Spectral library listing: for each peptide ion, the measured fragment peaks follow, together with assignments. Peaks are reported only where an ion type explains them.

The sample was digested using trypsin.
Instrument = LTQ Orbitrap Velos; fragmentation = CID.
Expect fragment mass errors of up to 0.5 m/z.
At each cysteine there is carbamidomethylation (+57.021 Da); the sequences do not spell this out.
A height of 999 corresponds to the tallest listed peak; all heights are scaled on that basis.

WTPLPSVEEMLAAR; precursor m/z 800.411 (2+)
430.33   24 y4
480.30   29 b4-H2O
498.36   46 b4
551.87   839 y10^2
657.07   999 y12^2
690.39   45 y6
763.47   58 b7-H2O
819.43   75 y7
820.47   32 y7 13C
1005.58   63 y9
1102.59   790 y10
1103.59   343 y10 13C
1312.74   281 y12
1313.82   181 y12 13C
Chance of being right: 99%